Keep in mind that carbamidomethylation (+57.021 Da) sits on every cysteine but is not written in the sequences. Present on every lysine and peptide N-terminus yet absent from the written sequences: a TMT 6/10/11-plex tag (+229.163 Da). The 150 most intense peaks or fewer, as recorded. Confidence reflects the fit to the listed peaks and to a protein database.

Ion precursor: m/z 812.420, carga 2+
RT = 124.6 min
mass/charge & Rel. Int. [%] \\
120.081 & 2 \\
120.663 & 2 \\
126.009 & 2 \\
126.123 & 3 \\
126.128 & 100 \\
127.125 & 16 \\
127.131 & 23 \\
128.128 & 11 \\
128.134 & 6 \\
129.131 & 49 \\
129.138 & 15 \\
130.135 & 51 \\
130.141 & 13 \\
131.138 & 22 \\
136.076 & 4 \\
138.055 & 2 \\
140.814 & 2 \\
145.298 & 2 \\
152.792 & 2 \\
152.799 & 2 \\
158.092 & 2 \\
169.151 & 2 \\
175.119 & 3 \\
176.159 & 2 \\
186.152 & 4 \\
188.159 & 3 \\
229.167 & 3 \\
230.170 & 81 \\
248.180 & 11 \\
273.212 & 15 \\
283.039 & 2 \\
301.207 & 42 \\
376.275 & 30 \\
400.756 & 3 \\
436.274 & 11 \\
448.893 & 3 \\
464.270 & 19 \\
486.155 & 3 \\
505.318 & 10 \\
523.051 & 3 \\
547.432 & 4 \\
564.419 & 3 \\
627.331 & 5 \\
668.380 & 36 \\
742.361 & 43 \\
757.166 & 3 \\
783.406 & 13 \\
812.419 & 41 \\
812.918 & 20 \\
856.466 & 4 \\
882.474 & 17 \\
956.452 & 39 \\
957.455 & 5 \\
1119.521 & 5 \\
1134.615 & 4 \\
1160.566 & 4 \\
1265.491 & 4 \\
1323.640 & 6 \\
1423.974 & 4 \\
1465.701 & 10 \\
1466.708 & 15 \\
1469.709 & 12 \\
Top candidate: AYYDVDYEK
Estimated confidence: 0.99
Backbone bonds with an ion: 8 of 8; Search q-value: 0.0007; Protein's organism: Homo sapiens; Residues whose order the peaks leave open: none
Peak identities: 126.128 (reporter); 230.170 (whole tag); 130.135 (reporter); 129.131 (reporter); 742.361 (b4); 301.207 (b1); 812.419 (precursor++); 956.452 (b6); 668.380 (y3); 376.275 (y1); 127.131 (reporter); 131.138 (reporter); 812.918 (precursor++ isotope); 464.270 (b2); 882.474 (y5); 127.125 (reporter); 273.212 (a1); 129.138 (reporter); 783.406 (y4); 130.141 (reporter); 436.274 (a2); 128.128 (reporter); 505.318 (y2); 1323.640 (y8); 128.134 (reporter); 957.455 (b6 isotope); 627.331 (b3); 1119.521 (b7); 136.076 (imm(Y)); 1160.566 (y7); 126.123 (reporter)

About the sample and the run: This one is from Homo sapiens. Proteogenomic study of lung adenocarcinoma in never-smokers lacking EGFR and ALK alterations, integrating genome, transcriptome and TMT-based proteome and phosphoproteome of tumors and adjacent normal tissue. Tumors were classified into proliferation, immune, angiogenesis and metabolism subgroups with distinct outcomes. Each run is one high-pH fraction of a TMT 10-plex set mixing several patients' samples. Recorded for this sample: material: lung tissue; clinical group: never-smoker lung adenocarcinoma without EGFR or ALK alteration; extract: tryptic peptides, high-pH reversed-phase fraction, global proteome; fraction: 6. Protease used: trypsin. Instrument = Q Exactive; fragmentation = HCD.